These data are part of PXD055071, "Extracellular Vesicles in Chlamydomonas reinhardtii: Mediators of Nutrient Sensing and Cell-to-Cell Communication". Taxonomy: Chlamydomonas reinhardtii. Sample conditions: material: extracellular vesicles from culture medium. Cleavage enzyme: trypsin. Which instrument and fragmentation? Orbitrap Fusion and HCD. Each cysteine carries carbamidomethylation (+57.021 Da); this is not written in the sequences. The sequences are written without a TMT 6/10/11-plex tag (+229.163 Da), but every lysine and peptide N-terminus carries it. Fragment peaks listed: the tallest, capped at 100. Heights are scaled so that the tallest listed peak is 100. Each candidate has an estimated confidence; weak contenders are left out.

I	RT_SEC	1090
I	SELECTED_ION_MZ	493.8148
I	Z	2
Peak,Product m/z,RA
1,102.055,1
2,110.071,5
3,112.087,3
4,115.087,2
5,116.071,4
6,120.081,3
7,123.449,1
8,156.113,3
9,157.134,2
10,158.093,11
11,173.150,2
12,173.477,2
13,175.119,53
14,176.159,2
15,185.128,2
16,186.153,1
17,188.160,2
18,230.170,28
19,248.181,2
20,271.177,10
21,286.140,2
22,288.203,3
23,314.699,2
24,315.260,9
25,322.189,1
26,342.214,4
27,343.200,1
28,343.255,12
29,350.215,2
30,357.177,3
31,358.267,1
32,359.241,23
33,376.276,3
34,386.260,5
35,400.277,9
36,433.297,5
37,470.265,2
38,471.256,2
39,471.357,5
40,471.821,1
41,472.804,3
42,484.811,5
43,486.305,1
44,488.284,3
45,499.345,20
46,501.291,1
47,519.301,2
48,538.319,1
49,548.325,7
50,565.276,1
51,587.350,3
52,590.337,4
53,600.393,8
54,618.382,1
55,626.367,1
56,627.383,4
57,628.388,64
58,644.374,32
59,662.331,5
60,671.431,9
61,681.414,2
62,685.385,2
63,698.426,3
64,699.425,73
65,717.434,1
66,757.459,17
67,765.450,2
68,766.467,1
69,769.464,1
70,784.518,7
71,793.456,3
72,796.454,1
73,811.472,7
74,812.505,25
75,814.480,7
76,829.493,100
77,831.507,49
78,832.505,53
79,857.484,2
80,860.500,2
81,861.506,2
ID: LGVEALR
Match probability: 99%
Modifications: only the fixed ones
Molecular formula: C41[13C]4H80N11[15N]O12
Calculated monoisotopic mass: 985.6123 Da
Share of listed intensity explained: 56%
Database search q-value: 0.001
From protein: Coatomer subunit alpha (CHLRE_13g565850v5, A0A2K3CZA0)
Measured neutral mass: 985.615 Da
Order not shown by the fragments: none
Peak identities: 175.119 [y1], 288.203 [y2], 359.241 [y3], 488.284 [y4], 587.350 [y5], 644.374 [y6], 343.255 [b1], 400.277 [b2], 499.345 [b3], 628.388 [b4], 699.425 [b5], 812.505 [b6], 158.093 [y1-NH3], 271.177 [y2-NH3], 342.214 [y3-NH3], 471.256 [y4-NH3], 626.367 [y6-H2O], 681.414 [b5-H2O], 315.260 [a1], 600.393 [a4], 671.431 [a5], 784.518 [a6], 484.811 [parent-H2O²⁺], 157.134 [internal AL-CO], 185.128 [internal AL], 286.140 [internal GVE], 357.177 [internal GVEA], 102.055 [immonium E], 112.087 [immonium R-NH3], 230.170 [intact tag]